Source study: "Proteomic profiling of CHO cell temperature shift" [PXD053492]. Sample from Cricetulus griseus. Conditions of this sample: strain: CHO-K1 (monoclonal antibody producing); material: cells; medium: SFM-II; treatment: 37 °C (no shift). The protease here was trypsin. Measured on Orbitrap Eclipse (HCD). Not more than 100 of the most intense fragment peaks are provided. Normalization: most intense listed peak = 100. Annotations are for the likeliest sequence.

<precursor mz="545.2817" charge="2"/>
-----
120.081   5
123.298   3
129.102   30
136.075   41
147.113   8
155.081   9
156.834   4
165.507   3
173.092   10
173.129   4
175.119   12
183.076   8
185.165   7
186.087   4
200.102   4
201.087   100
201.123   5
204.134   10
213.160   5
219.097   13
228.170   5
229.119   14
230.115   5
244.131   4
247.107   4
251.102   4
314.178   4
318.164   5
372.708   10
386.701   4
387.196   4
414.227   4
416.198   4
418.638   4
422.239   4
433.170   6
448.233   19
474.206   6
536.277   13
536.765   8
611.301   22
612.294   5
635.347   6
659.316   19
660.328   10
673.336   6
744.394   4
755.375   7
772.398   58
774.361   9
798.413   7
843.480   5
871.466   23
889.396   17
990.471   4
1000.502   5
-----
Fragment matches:
| m/z | ion |
|---|---|
| 219.097 | y2 +EA |
| 318.164 | y3 +V |
| 228.170 | b2 +VK |
| 414.227 | b4 +EG |
| 659.316 | b6 +MN |
| 772.398 | b7 +I |
| 386.701 | b7²⁺ |
| 871.466 | b8 +V |
| 1000.502 | b9 +E |
| 201.087 | y2-H2O |
| 755.375 | b7-NH3 |
| 536.277 | parent-H2O²⁺ |
| 536.765 | parent-NH3²⁺ |
| 185.165 | int(IV-CO) |
| 201.123 | int(VE-CO) |
| 213.160 | int(IV) |
| 229.119 | int(VE) |
| 416.198 | int(GMNI) |
Proposed sequence: VKEGMNIVEA (99%)
Modifications: none | Monoisotopic mass: 1088.5536 Da | Precursor error: -4.4 ppm | Explained intensity: 48% | Bond coverage: 6 of 9 | Residues whose order the peaks leave open: V1-K2, E3-G4, M5-N6